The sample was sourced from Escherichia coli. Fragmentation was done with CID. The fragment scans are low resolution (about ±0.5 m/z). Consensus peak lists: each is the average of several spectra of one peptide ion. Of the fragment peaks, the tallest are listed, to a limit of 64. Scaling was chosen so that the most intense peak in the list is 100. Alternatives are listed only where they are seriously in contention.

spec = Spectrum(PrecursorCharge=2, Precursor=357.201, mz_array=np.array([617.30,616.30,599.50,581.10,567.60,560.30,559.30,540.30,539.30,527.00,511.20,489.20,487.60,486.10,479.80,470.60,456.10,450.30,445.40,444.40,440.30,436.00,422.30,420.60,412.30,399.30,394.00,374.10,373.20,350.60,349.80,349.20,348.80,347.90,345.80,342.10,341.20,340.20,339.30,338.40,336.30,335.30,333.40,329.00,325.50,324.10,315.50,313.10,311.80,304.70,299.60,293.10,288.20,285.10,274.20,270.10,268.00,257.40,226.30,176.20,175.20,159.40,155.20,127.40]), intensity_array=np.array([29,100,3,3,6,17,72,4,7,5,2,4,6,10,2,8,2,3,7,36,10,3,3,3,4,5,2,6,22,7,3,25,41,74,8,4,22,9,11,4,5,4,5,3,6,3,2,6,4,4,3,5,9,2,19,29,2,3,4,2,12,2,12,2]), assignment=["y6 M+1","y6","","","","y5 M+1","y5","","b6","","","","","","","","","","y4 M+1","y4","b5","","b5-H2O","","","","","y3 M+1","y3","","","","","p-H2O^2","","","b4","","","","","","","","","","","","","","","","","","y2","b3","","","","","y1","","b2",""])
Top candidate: PGDAVVR (prob. 0.99)
Modified residues: none | Formula: C30H52N10O10 | Theoretical neutral mass: 712.3868 Da | Cleavages seen: 6 of 6 | Protein match: Dihydrolipoyllysine-residue succinyltransferase component of 2-oxoglutarate dehydrogenase complex (sucB, P0AFG6) | Organism: Escherichia coli